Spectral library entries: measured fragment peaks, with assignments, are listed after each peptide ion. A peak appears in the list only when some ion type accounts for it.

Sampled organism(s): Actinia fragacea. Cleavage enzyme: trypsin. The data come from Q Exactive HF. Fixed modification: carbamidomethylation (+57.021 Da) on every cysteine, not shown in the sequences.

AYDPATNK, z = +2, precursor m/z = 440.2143
1) 129.10	17 y1-H2O+
2) 130.09	5 y1-NH3+
3) 136.08	100 imm Y
4) 141.10	2 int. PA-CO
5) 147.11	6 y1+
6) 169.10	3 int. PA
7) 185.09	3 int. DP-CO
8) 207.11	74 a2+
9) 213.09	4 int. DP
10) 235.11	14 b2+
11) 251.10	3 int. YD-CO
12) 261.15	8 y2+
13) 265.65	5 y5++
14) 279.10	10 int. YD
15) 284.12	3 int. DPA
16) 350.13	4 b3+
17) 362.20	10 y3+
18) 384.19	6 int. PATN
19) 385.17	4 int. DPAT
20) 433.24	8 y4+
21) 512.28	6 y5-H2O+
22) 530.29	57 y5+
23) 627.30	2 y6-H2O+
24) 645.32	20 y6+
25) 808.38	4 y7+
Estimated probability: 99%

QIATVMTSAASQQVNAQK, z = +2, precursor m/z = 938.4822
1) 129.10	16 y1-H2O+
2) 214.15	63 a2+
3) 242.15	35 b2+
4) 295.18	16 b3-H2O+
5) 313.19	31 b3+
6) 396.22	29 b4-H2O+
7) 397.21	18 b4-NH3+
8) 414.24	20 b4+
9) 460.25	26 y4+
10) 495.29	36 b5-H2O+
11) 559.32	14 y5+
12) 687.38	29 y6+
13) 885.44	19 b9-H2O+
14) 902.47	38 y8+
15) 903.46	17 b9+
16) 929.48	17 p-H2O++
17) 929.97	23 p-NH3++
18) 973.50	43 y9+
19) 1044.55	47 y10+
20) 1131.57	58 y11+
21) 1232.62	62 y12+
22) 1363.66	100 y13+
23) 1462.73	27 y14+
24) 1563.77	27 y15+
25) 1634.81	28 y16+
Estimated probability: 99%

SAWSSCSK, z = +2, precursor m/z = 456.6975
1) 129.10	15 y1-H2O+
2) 130.09	8 y1-NH3+
3) 131.08	79 a2+
4) 133.04	9 imm C(cam)
5) 147.11	12 y1+
6) 159.08	34 b2+
7) 159.09	100 imm W
8) 216.13	4 y2-H2O+
9) 230.13	4 int. AW-CO
10) 234.14	13 y2+
11) 248.07	3 int. SC
12) 258.12	4 int. AW
13) 274.12	4 int. WS
14) 317.09	3 int. SSC-H2O
15) 335.10	3 int. SSC
16) 345.16	3 b3+
17) 369.15	43 y6-NH3++
18) 377.66	4 y6++
19) 394.17	18 y3+
20) 422.13	3 int. SSCS
21) 463.19	2 y4-H2O+
22) 481.21	31 y4+
23) 550.23	7 y5-H2O+
24) 568.24	90 y5+
25) 736.31	6 y6-H2O+
26) 754.32	54 y6+
27) 825.35	3 y7+
Estimated probability: 99%

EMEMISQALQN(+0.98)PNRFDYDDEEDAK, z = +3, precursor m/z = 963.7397
1) 102.05	11 a1+
2) 120.08	16 imm F
3) 129.10	23 y1-H2O+
4) 147.11	30 y1+
5) 201.12	23 y2-NH3+
6) 216.10	15 int. SQ
7) 218.15	49 y2+
8) 233.09	34 a2+
9) 243.08	38 b2-H2O+
10) 261.09	40 b2+
11) 287.13	16 int. SQA
12) 298.10	25 int. EDA-H2O
13) 316.11	46 int. EDA
14) 333.17	12 y3+
15) 372.12	66 b3-H2O+
16) 390.13	59 b3+
17) 503.16	26 b4-H2O+
18) 521.17	17 b4+
19) 591.26	15 y5+
20) 706.28	11 y6+
21) 807.33	40 y13++
22) 864.85	22 y14++
23) 902.36	11 b8-H2O+
24) 920.37	10 b8+
25) 928.88	14 y15++
26) 984.37	20 y8+
27) 985.41	25 y16++
28) 1020.93	26 y17++
29) 1076.45	13 y18-NH3++
30) 1128.48	100 y19++
31) 1185.02	24 y20++
32) 1250.55	18 y21++
33) 1306.56	13 y22-NH3++
34) 1613.66	25 y13+
Estimated probability: 85%